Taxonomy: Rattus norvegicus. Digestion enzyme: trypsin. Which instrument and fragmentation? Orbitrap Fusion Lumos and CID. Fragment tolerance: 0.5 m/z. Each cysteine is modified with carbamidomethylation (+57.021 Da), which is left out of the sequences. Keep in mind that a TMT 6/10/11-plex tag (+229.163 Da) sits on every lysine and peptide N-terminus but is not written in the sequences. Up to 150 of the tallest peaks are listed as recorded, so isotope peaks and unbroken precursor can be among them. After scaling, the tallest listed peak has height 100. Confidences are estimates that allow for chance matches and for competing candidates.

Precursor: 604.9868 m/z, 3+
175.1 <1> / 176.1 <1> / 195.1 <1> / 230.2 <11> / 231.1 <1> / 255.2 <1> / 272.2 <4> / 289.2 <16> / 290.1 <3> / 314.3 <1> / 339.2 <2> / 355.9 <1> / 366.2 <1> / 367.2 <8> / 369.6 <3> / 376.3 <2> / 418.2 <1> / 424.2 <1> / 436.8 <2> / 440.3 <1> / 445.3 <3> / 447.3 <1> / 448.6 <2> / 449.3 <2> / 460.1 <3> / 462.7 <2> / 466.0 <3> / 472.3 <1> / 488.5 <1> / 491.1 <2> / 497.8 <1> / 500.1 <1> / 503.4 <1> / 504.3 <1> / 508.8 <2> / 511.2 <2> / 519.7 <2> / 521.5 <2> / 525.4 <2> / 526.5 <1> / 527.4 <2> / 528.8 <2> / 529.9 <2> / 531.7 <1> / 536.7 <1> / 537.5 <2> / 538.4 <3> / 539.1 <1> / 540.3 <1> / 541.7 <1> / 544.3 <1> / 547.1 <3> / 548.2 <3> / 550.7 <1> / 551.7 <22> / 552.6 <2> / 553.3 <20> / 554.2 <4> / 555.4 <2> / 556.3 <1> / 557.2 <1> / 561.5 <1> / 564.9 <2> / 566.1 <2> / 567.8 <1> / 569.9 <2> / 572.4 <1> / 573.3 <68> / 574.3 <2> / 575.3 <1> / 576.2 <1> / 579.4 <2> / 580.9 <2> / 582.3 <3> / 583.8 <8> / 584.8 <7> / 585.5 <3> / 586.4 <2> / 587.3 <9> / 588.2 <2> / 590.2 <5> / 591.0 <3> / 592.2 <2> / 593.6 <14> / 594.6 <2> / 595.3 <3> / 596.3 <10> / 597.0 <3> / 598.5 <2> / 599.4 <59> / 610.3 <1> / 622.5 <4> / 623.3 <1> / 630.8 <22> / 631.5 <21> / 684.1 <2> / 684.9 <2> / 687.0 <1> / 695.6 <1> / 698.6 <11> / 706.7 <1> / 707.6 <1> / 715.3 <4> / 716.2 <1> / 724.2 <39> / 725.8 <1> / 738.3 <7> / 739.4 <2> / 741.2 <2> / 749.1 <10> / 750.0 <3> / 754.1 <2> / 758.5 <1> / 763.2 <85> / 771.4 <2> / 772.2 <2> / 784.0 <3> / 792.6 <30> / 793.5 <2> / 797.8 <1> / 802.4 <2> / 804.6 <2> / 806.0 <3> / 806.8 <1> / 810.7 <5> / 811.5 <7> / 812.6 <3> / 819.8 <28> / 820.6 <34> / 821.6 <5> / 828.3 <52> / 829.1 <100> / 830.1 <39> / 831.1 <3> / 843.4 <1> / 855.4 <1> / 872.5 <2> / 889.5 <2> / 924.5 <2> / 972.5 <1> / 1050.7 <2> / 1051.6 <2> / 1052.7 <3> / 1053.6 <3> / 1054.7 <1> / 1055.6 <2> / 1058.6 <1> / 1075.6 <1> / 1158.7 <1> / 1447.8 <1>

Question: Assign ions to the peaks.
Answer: y2-17 (272.2); y2 (289.2); a1 (339.2); b1 (367.2); b5^2 (369.6); y5^2 (445.3); y6^2 (538.4); b3 (553.3); b3 isotope (554.2); y7-18^2 (593.6); y8^2 (630.8); b8^2 (698.6); y10^2 (724.2); b5 (738.3); b5 isotope (739.4); b9^2 (763.2); b10^2 (819.8)

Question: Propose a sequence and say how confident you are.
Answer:
- HGEGQWNKENR (99%)

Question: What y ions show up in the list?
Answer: y2, y5, y6, y8 and y10.

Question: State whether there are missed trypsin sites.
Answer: After K8; 1 in total.